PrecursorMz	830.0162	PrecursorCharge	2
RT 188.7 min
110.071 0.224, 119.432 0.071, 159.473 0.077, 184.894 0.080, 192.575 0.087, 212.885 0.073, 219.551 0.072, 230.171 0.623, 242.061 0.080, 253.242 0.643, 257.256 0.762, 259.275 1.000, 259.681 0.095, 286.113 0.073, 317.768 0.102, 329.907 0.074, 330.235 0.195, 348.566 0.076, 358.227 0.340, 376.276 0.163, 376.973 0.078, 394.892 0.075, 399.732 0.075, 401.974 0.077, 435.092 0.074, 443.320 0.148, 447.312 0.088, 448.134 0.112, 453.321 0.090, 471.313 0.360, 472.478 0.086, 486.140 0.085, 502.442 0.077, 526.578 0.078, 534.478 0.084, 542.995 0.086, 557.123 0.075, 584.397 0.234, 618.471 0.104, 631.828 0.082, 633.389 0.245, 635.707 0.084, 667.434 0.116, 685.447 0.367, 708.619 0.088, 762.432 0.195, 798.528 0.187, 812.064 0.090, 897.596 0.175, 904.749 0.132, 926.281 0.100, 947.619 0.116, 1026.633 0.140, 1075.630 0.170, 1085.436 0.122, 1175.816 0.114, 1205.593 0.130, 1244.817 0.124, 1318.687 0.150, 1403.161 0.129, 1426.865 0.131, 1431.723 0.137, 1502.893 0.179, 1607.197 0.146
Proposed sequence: [TMT6plex]-QLITLVEWAK[TMT6plex]
Conf.: 0.99
Could also be: none
PTMs: a TMT 6/10/11-plex tag on the N-terminus and a TMT 6/10/11-plex tag on K10
Chemical formula: C73[13C]8H133N15[15N]2O19
Calculated monoisotopic mass: 1658.0173 Da
Explained intensity: 35%
Neutral mass: 1658.018 Da
Peak identities:
- 376.276: y1
- 447.312: y2
- 633.389: y3
- 762.432: y4
- 1075.630: y7
- 358.227: b1
- 471.313: b2
- 584.397: b3
- 685.447: b4
- 798.528: b5
- 897.596: b6
- 1026.633: b7
- 667.434: b4-H2O
- 330.235: a1
- 443.320: a2
- 230.171: whole tag

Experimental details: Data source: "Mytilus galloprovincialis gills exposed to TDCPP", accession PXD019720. The specimen is from Mytilus galloprovincialis. Sample details: run type: fraction series; material: gills; mixed conditions: control, solvent control (acetone) and TDCPP 10 µg/L at 7 and 28 days; extract: high pH reversed-phase peptide fraction; fraction: fraction 7. Proteolysis: trypsin. The spectra were recorded on LTQ Orbitrap Elite.